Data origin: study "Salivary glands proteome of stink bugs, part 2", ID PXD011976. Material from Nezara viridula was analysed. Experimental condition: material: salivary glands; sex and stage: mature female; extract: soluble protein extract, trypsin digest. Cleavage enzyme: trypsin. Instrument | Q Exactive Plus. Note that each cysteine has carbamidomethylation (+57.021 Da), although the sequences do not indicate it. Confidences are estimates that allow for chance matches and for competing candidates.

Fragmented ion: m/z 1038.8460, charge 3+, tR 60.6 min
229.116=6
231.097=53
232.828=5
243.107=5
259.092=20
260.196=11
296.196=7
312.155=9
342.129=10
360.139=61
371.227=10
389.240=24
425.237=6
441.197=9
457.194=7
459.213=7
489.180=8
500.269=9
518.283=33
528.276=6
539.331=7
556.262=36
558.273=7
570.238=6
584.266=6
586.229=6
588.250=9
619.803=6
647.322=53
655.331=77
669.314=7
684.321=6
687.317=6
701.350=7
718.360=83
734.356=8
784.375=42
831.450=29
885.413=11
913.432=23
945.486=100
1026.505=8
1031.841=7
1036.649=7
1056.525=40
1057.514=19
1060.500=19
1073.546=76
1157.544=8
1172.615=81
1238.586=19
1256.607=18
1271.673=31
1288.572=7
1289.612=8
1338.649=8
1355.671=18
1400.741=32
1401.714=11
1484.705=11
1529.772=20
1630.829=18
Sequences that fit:
1) TEEPVVETNGTVVETEEVVQNIAEEELK [very strong, 99%]
Modifications: none | Chemical formula: C132H216N32O54 | Monoisotopic mass: 3113.5140 Da | Backbone bonds with an ion: 23 of 27 | From protein: Hyaluronan/mRNA-binding protein domain-containing protein (NEZAVI_LOCUS3838, A0A9P0E978) | Species: Nezara viridula | Neutral mass: 3113.516 Da | Order taken from the database: T1-E2, N9-T11, L27-K28
Peak labels:
945.486,y8
718.360,y6
1172.615,y10
655.331,b6
1073.546,y9
360.139,b3
231.097,b2
647.322,y5
784.375,b7
1056.525,y9-NH3
556.262,b5
518.283,y4
1400.741,y12
1271.673,y11
831.450,y7
389.240,y3
259.092,internal-EE
1529.772,y13
1238.586,b12-H2O
1630.829,y14
1355.671,b13
1256.607,b12
1484.705,b14
260.196,y2
885.413,b8
342.129,b3-H2O
371.227,y3-H2O
500.269,y4-H2O
1338.649,b13-NH3
489.180,internal-ETEE
1157.544,b11
296.196,internal-PVV
459.213,internal-VETE
457.194,b4
229.116,internal-VE
528.276,y9-H2O(2+)
425.237,internal-EPVV